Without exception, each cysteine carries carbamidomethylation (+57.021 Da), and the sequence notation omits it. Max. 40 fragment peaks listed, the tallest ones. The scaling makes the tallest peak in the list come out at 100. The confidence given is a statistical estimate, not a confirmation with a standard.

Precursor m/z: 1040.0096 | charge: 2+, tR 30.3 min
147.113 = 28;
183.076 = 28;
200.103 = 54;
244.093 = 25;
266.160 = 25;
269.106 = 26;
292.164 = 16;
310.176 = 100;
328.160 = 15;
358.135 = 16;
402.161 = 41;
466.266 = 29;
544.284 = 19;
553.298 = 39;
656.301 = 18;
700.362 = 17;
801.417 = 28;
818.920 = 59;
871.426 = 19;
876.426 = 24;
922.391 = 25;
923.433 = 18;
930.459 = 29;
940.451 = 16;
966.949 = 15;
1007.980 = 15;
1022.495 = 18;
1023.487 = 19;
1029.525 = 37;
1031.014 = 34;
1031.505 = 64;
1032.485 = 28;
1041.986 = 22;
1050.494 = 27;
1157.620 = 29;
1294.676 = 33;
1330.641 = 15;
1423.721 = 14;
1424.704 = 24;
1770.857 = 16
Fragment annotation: 147.113: y1 +K; 310.176: y2 +Y; 466.266: y4 +GV; 553.298: y5 +S; 700.362: y6 +F; 801.417: y7 +T; 930.459: y8 +E; 1029.525: y9 +V; 1157.620: y10 +K; 1294.676: y11 +H; 1423.721: y12 +E; 818.920: y14^2 +NV; 876.426: y15^2 +N[Deamidated]; 940.451: y16^2 +Q; 200.103: b2 +AQ; 328.160: b3 +Q; 656.301: b6 +N[Deamidated]NV; 922.391: b8 +EH; 1050.494: b9 +K; 966.949: b17^2; 292.164: y2-H2O; 183.076: b2-NH3; 1032.485: b9-H2O; 1022.495: a9; 1031.014: precursor-H2O^2; 1031.505: precursor-NH3^2; 244.093: internal QN[Deamidated]; 266.160: internal HK; 358.135: internal QN[Deamidated]N
Best candidate: AQQN[Deamidated]NVEHKVETFSGVYK 95%
Modifications: deamidation on N4
Calculated mass: 2078.0069 Da
Cleavages seen: 14 of 17
Source protein: Small ribosomal subunit protein eS7 (RPS7, P62081)
Observed mass: 2078.005 Da
Residues the ladder does not order: A1-Q2, N5-V6, G15-V16

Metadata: Organism(s): Homo sapiens. Recorded for this sample: material: cell lysate; treatment: SPROX oxidation in chemical denaturant. Enzyme: trypsin. The peptide ions were fragmented by HCD.